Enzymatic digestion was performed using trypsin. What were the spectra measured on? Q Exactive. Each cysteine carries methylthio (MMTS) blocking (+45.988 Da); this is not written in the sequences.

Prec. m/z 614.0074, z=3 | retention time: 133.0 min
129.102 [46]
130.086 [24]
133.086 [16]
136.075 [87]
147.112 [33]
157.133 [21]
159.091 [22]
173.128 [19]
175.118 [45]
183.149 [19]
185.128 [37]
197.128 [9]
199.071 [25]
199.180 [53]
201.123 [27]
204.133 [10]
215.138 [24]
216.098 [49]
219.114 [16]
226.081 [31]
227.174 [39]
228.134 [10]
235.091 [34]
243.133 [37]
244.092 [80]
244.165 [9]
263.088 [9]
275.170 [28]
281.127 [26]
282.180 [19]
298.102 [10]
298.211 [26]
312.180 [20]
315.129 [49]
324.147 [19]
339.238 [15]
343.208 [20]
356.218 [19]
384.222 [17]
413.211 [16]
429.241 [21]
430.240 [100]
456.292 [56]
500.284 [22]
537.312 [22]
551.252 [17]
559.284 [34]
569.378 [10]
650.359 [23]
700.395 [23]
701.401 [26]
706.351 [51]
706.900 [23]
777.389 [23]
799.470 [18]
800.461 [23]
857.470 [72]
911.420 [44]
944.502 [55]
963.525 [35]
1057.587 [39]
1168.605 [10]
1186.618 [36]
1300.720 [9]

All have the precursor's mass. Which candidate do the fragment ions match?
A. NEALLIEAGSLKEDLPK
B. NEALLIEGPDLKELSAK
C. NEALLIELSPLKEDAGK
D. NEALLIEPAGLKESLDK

Answer: C (NEALLIELSPLKEDAGK).

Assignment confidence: 99%
Peak annotations:
b(2): 244.09
y(8): 857.47
y(9): 944.50
a(2): 216.10
b(3): 315.13
y(1)-18: 129.10
y(10): 1057.59
y(11): 1186.62
y(1): 147.11
b(2)-18: 226.08
y(3): 275.17
int ALL: 298.21
y(1)-17: 130.09
y(13)^2+: 706.90
y(12)^2+: 650.36
y(8)^2+: 429.24
int LIE: 356.22
int PLK: 339.24
y(2): 204.13
b(3)-17: 298.10